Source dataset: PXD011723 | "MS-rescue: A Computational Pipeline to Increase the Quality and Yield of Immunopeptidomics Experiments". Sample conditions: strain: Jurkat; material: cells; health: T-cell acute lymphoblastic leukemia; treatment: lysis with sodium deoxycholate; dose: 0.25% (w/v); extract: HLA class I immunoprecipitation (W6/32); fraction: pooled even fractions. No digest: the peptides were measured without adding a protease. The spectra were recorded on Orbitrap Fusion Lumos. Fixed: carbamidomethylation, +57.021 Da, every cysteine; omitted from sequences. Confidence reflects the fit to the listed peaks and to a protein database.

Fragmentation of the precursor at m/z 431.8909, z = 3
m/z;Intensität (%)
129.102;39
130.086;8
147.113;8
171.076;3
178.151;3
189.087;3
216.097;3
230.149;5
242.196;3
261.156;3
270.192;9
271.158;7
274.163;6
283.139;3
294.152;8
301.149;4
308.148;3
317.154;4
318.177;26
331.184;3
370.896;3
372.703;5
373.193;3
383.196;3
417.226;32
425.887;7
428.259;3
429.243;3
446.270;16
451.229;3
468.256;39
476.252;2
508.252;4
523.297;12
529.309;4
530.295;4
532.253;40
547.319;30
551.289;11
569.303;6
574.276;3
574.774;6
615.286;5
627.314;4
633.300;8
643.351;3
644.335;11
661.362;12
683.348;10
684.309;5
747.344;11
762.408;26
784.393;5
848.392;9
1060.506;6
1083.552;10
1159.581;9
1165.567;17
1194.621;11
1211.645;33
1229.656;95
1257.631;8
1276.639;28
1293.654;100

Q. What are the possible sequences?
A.
1. RLM(ox)DTNTKGNK [secure]

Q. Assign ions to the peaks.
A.
129.102: y1-H2O
130.086: y1-NH3
147.113: y1
242.196: a2
261.156: y2
270.192: b2
274.163: y5^2+
301.149: y3-NH3
308.148: b5-H2O^2+
317.154: b5^2+
318.177: y3
331.184: y6^2+
372.703: y7-H2O^2+
373.193: y7-NH3^2+
417.226: b3
425.887: parent-H2O^3+
428.259: y4-H2O
429.243: y4-NH3
446.270: y4
468.256: b4-CH4SO
508.252: b9-H2O^2+
529.309: y5-H2O
530.295: y5-NH3
532.253: b4
547.319: y5
569.303: b5-CH4SO
574.276: b10^2+
615.286: b5-H2O
633.300: b5
643.351: y6-H2O
644.335: y6-NH3
661.362: y6
683.348: b6-CH4SO
747.344: b6
762.408: y7
784.393: b7-CH4SO
848.392: b7
1083.552: b10-CH4SO
1293.654: parent

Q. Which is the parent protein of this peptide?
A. Serine/threonine-protein kinase mTOR (MTOR, P42345), residues 2430 to 2440.